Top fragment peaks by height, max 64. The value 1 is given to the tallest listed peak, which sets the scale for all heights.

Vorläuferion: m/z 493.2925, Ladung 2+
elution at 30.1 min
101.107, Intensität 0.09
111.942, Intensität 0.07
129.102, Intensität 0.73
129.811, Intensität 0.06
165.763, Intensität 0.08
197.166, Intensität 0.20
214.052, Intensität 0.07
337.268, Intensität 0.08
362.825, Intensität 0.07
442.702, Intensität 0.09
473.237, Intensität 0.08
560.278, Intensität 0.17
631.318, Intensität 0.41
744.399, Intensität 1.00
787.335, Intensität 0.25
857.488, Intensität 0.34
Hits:
- KILASSPNR: firm
PTMs: none
Formula: C42H76N14O13
Theoretical neutral mass: 984.5716 Da
Mass error: -1.2 ppm
Matched intensity: 55%
Backbone bonds with an ion: 5 of 8
Labelled peaks:
| m/z | ion |
|---|---|
| 744.399 | y7 |
| 631.318 | y6 |
| 857.488 | y8 |
| 560.278 | y5 |
| 101.107 | a1 |
| 473.237 | y4 |

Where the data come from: The biological material was derived from Saccharomyces cerevisiae. Sample conditions: material: mitochondria. The protein sample was treated with trypsin for digestion. Instrument of acquisition: Orbitrap Exploris 480.